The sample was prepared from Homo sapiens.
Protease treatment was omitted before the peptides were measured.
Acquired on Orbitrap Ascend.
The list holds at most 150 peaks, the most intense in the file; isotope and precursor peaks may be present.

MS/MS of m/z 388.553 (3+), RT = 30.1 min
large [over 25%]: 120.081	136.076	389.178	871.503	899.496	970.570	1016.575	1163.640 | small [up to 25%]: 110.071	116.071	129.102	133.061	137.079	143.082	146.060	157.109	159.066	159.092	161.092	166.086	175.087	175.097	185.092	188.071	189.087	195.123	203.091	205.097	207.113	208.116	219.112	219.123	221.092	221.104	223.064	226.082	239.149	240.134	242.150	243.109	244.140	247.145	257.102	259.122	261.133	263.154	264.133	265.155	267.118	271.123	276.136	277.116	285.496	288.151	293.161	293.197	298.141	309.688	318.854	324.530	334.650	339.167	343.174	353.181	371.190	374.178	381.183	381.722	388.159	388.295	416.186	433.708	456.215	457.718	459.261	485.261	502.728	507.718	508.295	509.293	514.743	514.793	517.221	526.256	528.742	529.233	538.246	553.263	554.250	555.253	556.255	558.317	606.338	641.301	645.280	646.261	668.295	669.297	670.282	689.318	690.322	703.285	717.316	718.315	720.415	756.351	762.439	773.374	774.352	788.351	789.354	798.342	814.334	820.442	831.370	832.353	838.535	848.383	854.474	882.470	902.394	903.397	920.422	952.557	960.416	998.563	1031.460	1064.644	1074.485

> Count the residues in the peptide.
9 residues in total.

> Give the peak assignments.
- 166.086: y1 +F
- 265.155: y2 +V
- 558.317: y4 +RH
- 244.140: b2 +RS
- 459.261: b4 +SK
- 606.338: b5 +F
- 762.439: b6 +R
- 381.722: b6^2
- 899.496: b7 +H
- 998.563: b8 +V
- 247.145: y2-H2O
- 882.470: b7-NH3
- 871.503: a7
- 970.570: a8
- 1163.640: prec
- 110.071: imm. H
- 120.081: imm. F

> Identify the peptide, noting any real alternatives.
  RSSKFRHVF - 99%